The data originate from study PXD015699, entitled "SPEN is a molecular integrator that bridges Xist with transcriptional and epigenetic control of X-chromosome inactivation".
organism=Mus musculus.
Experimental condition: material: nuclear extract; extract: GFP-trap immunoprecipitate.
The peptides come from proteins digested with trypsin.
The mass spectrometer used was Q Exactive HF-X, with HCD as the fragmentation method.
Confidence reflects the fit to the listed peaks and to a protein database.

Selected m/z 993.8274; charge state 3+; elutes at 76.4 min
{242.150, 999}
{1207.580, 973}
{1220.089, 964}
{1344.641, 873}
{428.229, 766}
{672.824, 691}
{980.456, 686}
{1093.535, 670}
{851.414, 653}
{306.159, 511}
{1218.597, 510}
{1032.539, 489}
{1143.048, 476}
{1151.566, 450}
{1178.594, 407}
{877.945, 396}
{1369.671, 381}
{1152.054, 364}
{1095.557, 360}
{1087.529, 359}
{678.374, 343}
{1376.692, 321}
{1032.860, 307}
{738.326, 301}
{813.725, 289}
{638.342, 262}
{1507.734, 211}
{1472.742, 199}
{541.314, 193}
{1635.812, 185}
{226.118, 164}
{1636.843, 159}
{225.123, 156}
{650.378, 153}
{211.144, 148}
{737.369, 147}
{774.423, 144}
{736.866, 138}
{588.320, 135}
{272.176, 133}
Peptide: LQWLHQQELAEMKHNLELTMAEMR [0.99]
Modifications: none | Matched intensity: 76% | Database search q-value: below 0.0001 | Source protein: Protein kinase C binding protein 1 (Zmynd8, Q80Y82) | Taxon: Mus musculus | Precursor neutral mass: 2978.460 Da
Explained peaks:
y2 306.16
y6 738.33
y7 851.41
y8 980.46
y9 1093.54
y10 1207.58
y11 1344.64
y11^2 672.82
y12 1472.74
y12^2 736.87
y18^2 1087.53
y19^2 1151.57
y20^2 1220.09
y22^2 1369.67
b2 242.15
b3 428.23
b4 541.31
b5 678.37
b11 1376.69
b12 1507.73
b13 1635.81
y19-NH3^2 1143.05
b2-NH3 225.12
b14-H2O^2 877.95
a5 650.38
y12^2 iso1 737.37